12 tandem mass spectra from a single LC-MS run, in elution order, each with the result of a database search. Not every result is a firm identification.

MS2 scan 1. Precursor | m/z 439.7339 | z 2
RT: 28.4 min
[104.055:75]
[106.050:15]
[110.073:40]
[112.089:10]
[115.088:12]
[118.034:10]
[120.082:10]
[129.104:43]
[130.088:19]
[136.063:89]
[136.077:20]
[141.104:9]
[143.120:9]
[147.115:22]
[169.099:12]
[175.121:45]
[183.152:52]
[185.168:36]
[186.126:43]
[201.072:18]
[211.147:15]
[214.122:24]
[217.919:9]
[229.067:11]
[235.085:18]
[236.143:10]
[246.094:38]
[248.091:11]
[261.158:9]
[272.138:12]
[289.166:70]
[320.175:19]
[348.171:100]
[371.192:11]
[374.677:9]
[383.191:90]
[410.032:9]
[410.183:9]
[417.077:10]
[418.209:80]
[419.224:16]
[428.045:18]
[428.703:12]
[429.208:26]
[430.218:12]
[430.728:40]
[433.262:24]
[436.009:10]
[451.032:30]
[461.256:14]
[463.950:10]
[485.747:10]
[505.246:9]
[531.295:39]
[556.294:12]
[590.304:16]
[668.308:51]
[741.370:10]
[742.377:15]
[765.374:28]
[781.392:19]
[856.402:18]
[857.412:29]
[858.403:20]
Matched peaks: 175.121 = y(1) +R; 289.166 = y(2) +N; 418.209 = y(3) +E; 531.295 = y(4) +I; 765.374 = y(6) +D[Dehydrated]H; 383.191 = y(6)++; 348.171 = b(3) +ID[Dehydrated]H; 461.256 = b(4) +I; 590.304 = b(5) +E; 272.138 = y(2)-NH3; 374.677 = y(6)-NH3++; 320.175 = a(3); 433.262 = a(4); 430.728 = p-H2O++; 110.073 = H immonium; 112.089 = R-NH3 immonium
Suggested sequence: ID[Dehydrated]HIENR
Probability correct: 90%
Alternatives: none found
Mods: dehydration on D2
Theoretical neutral mass: 877.4406 Da
Precursor mass error: +14.4 ppm
Share of listed intensity explained: 39%

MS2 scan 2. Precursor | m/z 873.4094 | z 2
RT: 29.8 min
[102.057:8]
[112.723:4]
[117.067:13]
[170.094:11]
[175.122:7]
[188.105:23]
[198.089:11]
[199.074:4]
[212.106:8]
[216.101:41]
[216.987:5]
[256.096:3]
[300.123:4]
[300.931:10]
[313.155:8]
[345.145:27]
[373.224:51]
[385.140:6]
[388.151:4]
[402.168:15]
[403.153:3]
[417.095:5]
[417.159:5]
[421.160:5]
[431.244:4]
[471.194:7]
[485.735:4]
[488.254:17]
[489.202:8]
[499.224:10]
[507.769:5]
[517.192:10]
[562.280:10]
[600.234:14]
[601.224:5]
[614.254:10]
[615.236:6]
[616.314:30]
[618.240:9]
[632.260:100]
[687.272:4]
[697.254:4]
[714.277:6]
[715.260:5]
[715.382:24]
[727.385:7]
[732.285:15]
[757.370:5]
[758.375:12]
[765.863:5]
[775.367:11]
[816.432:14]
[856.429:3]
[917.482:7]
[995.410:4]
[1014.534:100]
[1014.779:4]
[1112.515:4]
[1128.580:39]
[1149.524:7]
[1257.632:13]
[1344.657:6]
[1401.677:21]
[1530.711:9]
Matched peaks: 175.122 = y(1) +R; 373.224 = y(3) +PT; 488.254 = y(4) +D; 616.314 = y(5) +Q; 715.382 = y(6) +V; 816.432 = y(7) +T; 917.482 = y(8) +T; 1014.534 = y(9) +P; 507.769 = y(9)++; 1128.580 = y(10) +N; 1257.632 = y(11) +E; 1344.657 = y(12) +S; 1401.677 = y(13) +G; 1530.711 = y(14) +E; 765.863 = y(14)++; 216.101 = b(2) +[Carbamidomethyl]-SA; 345.145 = b(3) +E; 402.168 = b(4) +G; 489.202 = b(5) +S; 618.240 = b(6) +E; 732.285 = b(7) +N; 198.089 = b(2)-H2O; 471.194 = b(5)-H2O; 600.234 = b(6)-H2O; 714.277 = b(7)-H2O; 715.260 = b(7)-NH3; 117.067 = a(1); 188.105 = a(2); 212.106 = int. NP; 313.155 = int. NPT; 388.151 = int. GSEN; 403.153 = int. EGSE; 102.057 = E immonium
Suggested sequence: [Carbamidomethyl]-SAEGSENPTTVQDPTR
Probability correct: 60%
Alternatives: none found

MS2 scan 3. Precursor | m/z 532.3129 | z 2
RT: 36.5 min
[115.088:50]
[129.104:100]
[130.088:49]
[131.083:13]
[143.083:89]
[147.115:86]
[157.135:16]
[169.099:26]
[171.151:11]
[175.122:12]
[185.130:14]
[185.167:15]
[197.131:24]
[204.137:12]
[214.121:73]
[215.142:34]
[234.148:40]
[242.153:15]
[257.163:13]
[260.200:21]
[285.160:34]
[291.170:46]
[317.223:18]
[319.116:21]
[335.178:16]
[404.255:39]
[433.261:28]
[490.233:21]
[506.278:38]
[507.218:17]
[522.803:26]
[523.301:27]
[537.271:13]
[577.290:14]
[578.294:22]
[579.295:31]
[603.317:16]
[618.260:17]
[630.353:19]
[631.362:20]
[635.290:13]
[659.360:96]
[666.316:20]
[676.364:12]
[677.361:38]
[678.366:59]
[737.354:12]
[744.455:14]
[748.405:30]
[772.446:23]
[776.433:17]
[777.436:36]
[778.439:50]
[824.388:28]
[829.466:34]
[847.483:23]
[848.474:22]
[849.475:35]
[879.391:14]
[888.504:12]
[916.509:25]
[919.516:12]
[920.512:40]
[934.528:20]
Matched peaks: 147.115 = y(1) +K; 234.148 = y(2) +S; 291.170 = y(3) +G; 404.255 = y(4) +I; 630.353 = y(6) +PE; 433.261 = b(3) +RYL; 659.360 = b(5) +PE; 772.446 = b(6) +I; 829.466 = b(7) +G; 916.509 = b(8) +S; 129.104 = y(1)-H2O; 130.088 = y(1)-NH3; 631.362 = a(5); 744.455 = a(6); 888.504 = a(8); 522.803 = p-H2O++; 523.301 = p-H2O++ isotope
Suggested sequence: RYLPEIGSK with an M+1 precursor
Probability correct: 99%
Alternatives: none found
Mods: none
Theoretical neutral mass: 1061.5869 Da
Share of listed intensity explained: 36%
Species: Leuconostoc gasicomitatum

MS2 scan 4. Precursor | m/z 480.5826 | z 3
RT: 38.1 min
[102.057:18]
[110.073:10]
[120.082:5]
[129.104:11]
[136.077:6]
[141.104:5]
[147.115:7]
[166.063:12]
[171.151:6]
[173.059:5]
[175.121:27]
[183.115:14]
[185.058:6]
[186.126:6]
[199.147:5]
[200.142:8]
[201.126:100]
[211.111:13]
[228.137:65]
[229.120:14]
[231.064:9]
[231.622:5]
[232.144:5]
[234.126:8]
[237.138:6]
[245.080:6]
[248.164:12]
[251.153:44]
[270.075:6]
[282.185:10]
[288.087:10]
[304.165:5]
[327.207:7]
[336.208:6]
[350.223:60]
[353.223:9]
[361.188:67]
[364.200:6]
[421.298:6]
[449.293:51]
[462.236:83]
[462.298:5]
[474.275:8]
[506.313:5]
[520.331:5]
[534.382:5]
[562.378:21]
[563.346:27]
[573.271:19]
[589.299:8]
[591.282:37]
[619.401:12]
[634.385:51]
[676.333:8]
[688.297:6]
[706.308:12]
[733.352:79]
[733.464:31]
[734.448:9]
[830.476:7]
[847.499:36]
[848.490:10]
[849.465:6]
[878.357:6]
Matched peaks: 175.121 = y(1) +R; 304.165 = y(2) +E; 361.188 = y(3) +G; 462.236 = y(4) +T; 231.622 = y(4)++; 591.282 = y(5) +E; 706.308 = y(6) +D; 878.357 = y(8) +GN[Deamidated]; 251.153 = b(2) +IH; 350.223 = b(3) +V; 449.293 = b(4) +V; 562.378 = b(5) +L; 619.401 = b(6) +G; 573.271 = y(5)-H2O; 688.297 = y(6)-H2O; 421.298 = a(4); 534.382 = a(5); 288.087 = int. GN[Deamidated]D; 336.208 = int. HVV; 102.057 = E immonium; 110.073 = H immonium
Suggested sequence: IHVVLGN[Deamidated]DETGER
Probability correct: 98%
Alternatives: none found
Mods: deamidation on N7
Theoretical neutral mass: 1438.7052 Da
Precursor mass error: +14.4 ppm
Share of listed intensity explained: 43%
Species: Leuconostoc gelidum

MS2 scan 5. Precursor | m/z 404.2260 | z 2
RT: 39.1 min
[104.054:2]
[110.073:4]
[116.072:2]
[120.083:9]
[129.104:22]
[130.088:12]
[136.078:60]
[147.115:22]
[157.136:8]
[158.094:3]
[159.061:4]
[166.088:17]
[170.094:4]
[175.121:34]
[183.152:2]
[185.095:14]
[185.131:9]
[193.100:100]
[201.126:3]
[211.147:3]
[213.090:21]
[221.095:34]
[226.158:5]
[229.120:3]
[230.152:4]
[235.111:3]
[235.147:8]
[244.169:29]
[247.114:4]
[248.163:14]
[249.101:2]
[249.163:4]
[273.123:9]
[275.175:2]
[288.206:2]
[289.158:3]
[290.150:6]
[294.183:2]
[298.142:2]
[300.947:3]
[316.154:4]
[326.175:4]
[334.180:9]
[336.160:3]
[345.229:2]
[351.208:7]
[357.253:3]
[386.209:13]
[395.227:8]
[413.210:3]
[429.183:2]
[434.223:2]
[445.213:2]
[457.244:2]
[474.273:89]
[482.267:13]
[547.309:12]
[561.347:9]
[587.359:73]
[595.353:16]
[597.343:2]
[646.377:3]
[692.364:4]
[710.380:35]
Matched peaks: 147.115 = y(1) +K; 248.163 = y(2) +T; 482.267 = y(4) +SF; 595.353 = y(5) +L; 710.380 = y(6) +D; 213.090 = b(2) +PD; 326.175 = b(3) +L; 413.210 = b(4) +S; 129.104 = y(1)-H2O; 130.088 = y(1)-NH3; 230.152 = y(2)-H2O; 692.364 = y(6)-H2O; 185.095 = a(2); 298.142 = int. DLS-H2O; 316.154 = int. DLS; 336.160 = int. SFT; 120.083 = F immonium
Suggested sequence: PDLSFTK
Probability correct: 90%
Alternatives: none found
Mods: none
Theoretical neutral mass: 806.4174 Da
Precursor mass error: +24.8 ppm
Share of listed intensity explained: 25%

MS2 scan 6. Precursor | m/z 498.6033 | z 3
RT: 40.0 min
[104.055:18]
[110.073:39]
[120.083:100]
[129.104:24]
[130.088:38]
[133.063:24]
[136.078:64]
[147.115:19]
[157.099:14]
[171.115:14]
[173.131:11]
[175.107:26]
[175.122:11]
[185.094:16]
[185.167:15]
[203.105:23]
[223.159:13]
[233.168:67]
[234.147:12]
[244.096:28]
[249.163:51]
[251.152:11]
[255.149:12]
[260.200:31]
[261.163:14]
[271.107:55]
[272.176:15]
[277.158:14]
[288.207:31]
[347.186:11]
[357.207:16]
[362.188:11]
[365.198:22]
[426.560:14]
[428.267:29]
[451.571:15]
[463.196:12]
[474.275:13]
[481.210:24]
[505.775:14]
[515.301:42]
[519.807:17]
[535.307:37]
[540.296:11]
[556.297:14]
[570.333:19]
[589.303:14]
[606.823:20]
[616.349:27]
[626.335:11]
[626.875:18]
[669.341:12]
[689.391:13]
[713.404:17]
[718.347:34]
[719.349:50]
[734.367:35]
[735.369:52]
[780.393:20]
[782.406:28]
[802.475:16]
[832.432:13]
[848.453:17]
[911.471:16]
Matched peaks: 175.122 = y(1) +R; 272.176 = y(2) +P; 428.267 = y(4) +GV; 515.301 = y(5) +S; 616.349 = y(6) +T; 713.404 = y(7) +P; 357.207 = y(7)++; 251.152 = b(2) +HI; 365.198 = b(3) +N; 535.307 = b(5) +IG; 362.188 = b(7)++ +MG; 780.393 = b(8) +G; 255.149 = y(2)-NH3; 347.186 = b(3)-H2O; 223.159 = a(2); 104.055 = M immonium; 110.073 = H immonium
Suggested sequence: HINIGMGGPTSGVPR with an M+1 precursor
Probability correct: 99%
Alternatives: none found
Mods: none
Theoretical neutral mass: 1491.7616 Da
Share of listed intensity explained: 23%

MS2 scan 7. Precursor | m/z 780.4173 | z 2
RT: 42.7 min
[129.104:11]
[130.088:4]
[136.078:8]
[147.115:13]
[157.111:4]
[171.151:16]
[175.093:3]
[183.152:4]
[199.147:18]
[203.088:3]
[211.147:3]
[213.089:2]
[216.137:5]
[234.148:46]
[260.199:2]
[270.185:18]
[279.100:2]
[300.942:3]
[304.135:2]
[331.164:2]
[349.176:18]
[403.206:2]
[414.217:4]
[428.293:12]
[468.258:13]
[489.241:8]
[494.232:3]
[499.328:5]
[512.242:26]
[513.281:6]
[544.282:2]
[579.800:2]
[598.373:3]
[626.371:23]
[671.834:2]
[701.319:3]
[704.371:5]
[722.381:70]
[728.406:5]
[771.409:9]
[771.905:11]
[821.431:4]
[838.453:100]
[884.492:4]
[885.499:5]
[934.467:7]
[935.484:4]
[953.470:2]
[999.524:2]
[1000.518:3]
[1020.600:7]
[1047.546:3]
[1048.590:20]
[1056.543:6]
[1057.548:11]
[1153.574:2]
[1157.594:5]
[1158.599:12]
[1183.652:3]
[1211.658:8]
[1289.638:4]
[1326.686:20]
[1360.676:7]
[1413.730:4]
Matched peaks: 147.115 = y(1) +K; 234.148 = y(2) +S; 349.176 = y(3) +N[Deamidated]; 512.242 = y(4) +Y; 722.381 = y(6) +PI; 934.467 = y(8) +PD; 1047.546 = y(9) +L; 414.217 = b(3) +RQE; 513.281 = b(4) +V; 626.371 = b(5) +L; 838.453 = b(7) +PD; 468.258 = b(8)++ +P; 1048.590 = b(9) +I; 1211.658 = b(10) +Y; 1326.686 = b(11) +N[Deamidated]; 1413.730 = b(12) +S; 129.104 = y(1)-H2O; 130.088 = y(1)-NH3; 216.137 = y(2)-H2O; 331.164 = y(3)-H2O; 494.232 = y(4)-H2O; 704.371 = y(6)-H2O; 821.431 = b(7)-NH3; 598.373 = a(5); 1020.600 = a(9); 771.409 = p-H2O++; 771.905 = p-NH3++; 183.152 = int. LP-CO; 211.147 = int. LP; 213.089 = int. PD; 279.100 = int. YN[Deamidated]; 489.241 = int. DPIY; 701.319 = int. PDPIYN[Deamidated]; 136.078 = Y immonium
Suggested sequence: RQEVLPDPIYN[Deamidated]SK
Probability correct: 99%
Alternatives: none found
Mods: deamidation on N11
Theoretical neutral mass: 1558.7991 Da
Precursor mass error: +13.4 ppm
Share of listed intensity explained: 74%
Species: Leuconostoc gelidum

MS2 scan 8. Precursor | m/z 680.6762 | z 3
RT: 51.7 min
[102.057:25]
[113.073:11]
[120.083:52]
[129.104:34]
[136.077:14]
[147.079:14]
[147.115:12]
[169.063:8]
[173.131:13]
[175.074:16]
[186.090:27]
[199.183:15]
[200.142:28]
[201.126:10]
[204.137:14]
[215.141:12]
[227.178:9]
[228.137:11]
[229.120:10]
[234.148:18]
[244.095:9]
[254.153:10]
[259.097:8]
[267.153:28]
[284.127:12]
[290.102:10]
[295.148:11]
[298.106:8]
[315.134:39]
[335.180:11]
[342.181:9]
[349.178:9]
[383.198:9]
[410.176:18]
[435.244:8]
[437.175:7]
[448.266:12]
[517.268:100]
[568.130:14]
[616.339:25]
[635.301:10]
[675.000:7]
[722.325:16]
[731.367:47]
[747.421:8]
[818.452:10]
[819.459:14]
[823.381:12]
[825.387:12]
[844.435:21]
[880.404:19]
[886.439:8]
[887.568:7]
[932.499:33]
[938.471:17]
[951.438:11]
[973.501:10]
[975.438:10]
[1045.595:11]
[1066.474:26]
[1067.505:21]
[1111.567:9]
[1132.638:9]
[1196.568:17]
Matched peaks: 147.115 = y(1) +K; 234.148 = y(2) +S; 349.178 = y(3) +D; 517.268 = y(5) +PA; 616.339 = y(6) +V; 731.367 = y(7) +D; 973.501 = y(9) +EL; 175.074 = b(2) +SS; 290.102 = b(3) +D; 437.175 = b(4) +F; 825.387 = b(7) +KPY; 938.471 = b(8) +L; 1067.505 = b(9) +E; 1196.568 = b(10) +E; 129.104 = y(1)-H2O; 147.079 = a(2); 675.000 = p-NH3+++; 284.127 = int. PAD; 383.198 = int. DVPA; 102.057 = E immonium; 120.083 = F immonium; 136.077 = Y immonium
Suggested sequence: SSDFKPYLEELDVPADSK
Probability correct: 99%
Alternatives: none found
Mods: none
Theoretical neutral mass: 2038.9735 Da
Precursor mass error: +16.3 ppm
Share of listed intensity explained: 45%
Species: Leuconostoc gasicomitatum

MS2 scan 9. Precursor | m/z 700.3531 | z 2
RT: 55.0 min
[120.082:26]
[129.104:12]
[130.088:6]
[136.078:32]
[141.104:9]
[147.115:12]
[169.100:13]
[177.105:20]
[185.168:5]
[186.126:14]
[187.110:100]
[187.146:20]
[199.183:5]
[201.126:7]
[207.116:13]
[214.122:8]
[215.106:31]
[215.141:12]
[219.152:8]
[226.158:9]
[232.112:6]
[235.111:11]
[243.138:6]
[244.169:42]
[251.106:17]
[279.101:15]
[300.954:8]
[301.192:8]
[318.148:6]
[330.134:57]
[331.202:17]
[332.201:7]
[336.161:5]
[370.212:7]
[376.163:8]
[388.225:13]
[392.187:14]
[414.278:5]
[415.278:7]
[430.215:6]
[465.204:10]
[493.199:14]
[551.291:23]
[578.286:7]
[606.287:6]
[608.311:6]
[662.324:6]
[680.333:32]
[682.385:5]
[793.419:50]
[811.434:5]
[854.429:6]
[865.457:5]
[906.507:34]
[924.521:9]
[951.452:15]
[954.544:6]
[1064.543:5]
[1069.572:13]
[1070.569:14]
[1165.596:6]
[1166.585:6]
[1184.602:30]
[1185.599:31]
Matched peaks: 147.115 = y(1) +K; 332.201 = y(3) +NA; 608.311 = y(5) +FE; 951.452 = y(8) +DDL; 1064.543 = y(9) +I; 1165.596 = y(10) +T; 235.111 = b(2) +YA; 336.161 = b(3) +T; 129.104 = y(1)-H2O; 130.088 = y(1)-NH3; 201.126 = y(2)-NH3; 318.148 = b(3)-H2O; 207.116 = a(2); 120.082 = F immonium; 136.078 = Y immonium
Suggested sequence: YATIDDLFENAK
Probability correct: 85%
Alternatives: none found
Mods: none
Theoretical neutral mass: 1398.6667 Da
Precursor mass error: +17.8 ppm
Share of listed intensity explained: 17%

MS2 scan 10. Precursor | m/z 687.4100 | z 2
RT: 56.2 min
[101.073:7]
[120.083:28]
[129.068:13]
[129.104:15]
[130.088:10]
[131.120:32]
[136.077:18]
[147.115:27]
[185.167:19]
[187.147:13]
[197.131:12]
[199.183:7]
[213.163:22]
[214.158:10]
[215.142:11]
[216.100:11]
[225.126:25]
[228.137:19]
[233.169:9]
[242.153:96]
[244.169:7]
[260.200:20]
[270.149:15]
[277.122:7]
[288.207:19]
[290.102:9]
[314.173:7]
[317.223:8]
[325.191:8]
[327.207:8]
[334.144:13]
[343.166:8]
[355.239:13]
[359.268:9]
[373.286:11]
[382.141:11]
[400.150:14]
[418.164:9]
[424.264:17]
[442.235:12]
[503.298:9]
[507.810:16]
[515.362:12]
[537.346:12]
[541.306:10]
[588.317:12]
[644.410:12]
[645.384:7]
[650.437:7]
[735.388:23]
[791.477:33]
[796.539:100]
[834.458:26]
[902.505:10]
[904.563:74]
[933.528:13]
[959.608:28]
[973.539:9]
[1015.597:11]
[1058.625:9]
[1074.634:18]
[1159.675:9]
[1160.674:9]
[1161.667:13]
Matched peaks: 147.115 = y(1) +K; 260.200 = y(2) +L; 317.223 = y(3) +G; 1058.625 = y(10); 1159.675 = y(11) +T; 215.142 = b(2) +LT; 129.104 = y(1)-H2O; 130.088 = y(1)-NH3; 197.131 = b(2)-H2O; 187.147 = a(2); 1160.674 = y(11) isotope
Suggested sequence: LTTGTEIEIVGLK
Probability correct: 85%
Alternatives: none found
Mods: none
Theoretical neutral mass: 1372.7813 Da
Precursor mass error: +17.5 ppm
Share of listed intensity explained: 13%

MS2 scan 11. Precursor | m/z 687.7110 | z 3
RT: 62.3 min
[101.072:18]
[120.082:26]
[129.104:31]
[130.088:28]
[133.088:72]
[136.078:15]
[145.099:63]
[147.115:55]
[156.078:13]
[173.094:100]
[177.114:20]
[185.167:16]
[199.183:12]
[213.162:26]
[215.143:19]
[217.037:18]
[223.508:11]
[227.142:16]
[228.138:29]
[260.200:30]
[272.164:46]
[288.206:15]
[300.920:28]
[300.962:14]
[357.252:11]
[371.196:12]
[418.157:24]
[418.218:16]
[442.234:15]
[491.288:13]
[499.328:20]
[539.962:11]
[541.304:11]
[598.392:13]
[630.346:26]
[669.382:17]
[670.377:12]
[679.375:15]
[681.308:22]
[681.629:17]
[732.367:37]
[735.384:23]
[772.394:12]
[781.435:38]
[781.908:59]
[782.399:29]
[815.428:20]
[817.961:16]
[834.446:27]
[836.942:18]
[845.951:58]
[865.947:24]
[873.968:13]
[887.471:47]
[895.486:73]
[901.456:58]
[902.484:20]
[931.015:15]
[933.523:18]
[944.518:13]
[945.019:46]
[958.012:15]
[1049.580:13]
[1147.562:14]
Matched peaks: 147.115 = y(1) +K; 260.200 = y(2) +I; 499.328 = y(5) +PAA; 598.392 = y(6) +V; 781.435 = y(16)++; 845.951 = y(17)++ +E; 895.486 = y(18)++ +V; 945.019 = y(19)++ +V; 630.346 = y(19)+++; 173.094 = b(2) +TA; 272.164 = b(3) +V; 670.377 = b(7); 129.104 = y(1)-H2O; 130.088 = y(1)-NH3; 836.942 = y(17)-H2O++; 145.099 = a(2); 371.196 = int. EGLA; 101.072 = Q immonium
Suggested sequence: TAVVEGLAQAIVTGDVPAAIK with a calcium ion in place of two protons (+37.947 Da) (unlocalised)
Probability correct: 40%
Alternatives: none found

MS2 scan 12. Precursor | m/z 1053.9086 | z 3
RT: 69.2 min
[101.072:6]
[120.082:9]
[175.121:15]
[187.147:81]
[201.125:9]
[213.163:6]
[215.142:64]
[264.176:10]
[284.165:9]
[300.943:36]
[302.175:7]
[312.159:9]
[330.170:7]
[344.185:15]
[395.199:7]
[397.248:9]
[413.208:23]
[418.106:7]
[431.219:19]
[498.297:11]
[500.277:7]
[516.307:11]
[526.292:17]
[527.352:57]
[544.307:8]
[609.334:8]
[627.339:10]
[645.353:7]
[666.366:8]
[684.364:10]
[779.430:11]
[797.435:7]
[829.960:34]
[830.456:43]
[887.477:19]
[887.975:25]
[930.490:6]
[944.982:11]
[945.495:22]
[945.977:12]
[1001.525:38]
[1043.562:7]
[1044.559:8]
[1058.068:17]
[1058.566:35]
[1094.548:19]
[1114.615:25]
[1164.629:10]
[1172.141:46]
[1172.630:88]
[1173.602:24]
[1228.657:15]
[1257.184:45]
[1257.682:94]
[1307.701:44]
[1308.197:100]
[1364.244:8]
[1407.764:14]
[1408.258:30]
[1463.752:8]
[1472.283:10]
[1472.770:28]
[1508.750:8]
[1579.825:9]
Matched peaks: 175.121 = y(1) +R; 527.352 = y(4) +PVR; 264.176 = y(4)++; 779.430 = y(14)++; 829.960 = y(15)++ +T; 887.477 = y(16)++ +D; 944.982 = y(17)++ +D; 1001.525 = y(18)++ +I; 1058.068 = y(19)++ +I; 1114.615 = y(20)++ +L; 1172.141 = y(21)++ +D; 1228.657 = y(22)++ +I; 1257.184 = y(23)++ +G; 1307.701 = y(24)++ +T; 1364.244 = y(25)++ +L; 1407.764 = y(26)++ +S; 1472.283 = y(27)++ +E; 215.142 = b(2) +TL; 344.185 = b(3) +E; 431.219 = b(4) +S; 544.307 = b(5) +L; 645.353 = b(6) +T; 930.490 = b(9) +GID; 1043.562 = b(10) +L; 1463.752 = y(27)-NH3++; 413.208 = b(4)-H2O; 526.292 = b(5)-H2O; 627.339 = b(6)-H2O; 684.364 = b(7)-H2O; 187.147 = a(2); 516.307 = a(5); 201.125 = int. SL; 213.163 = int. VL; 284.165 = int. SLT-H2O; 302.175 = int. SLT; 312.159 = int. DPV; 330.170 = int. LES; 120.082 = F immonium; 830.456 = y(15)++ isotope; 887.975 = y(16)++ isotope; 1044.559 = b(10) isotope; 1058.566 = y(19)++ isotope; 1257.682 = y(23)++ isotope; 1308.197 = y(24)++ isotope; 1408.258 = y(26)++ isotope
Suggested sequence: TLESLTGIDLIIDDTPESVVLSGFDPVRR with an M+2 precursor
Probability correct: 99%
Alternatives: none found
Mods: none
Theoretical neutral mass: 3156.6554 Da
Share of listed intensity explained: 77%
Species: Leuconostoc gasicomitatum

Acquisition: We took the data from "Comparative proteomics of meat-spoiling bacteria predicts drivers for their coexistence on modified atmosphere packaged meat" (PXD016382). Sample details: material: bacterial cells; medium: meat simulation medium; time: exponential growth phase. Proteolysis was carried out with trypsin. Data were collected with HCD fragmentation on Q Exactive HF-X.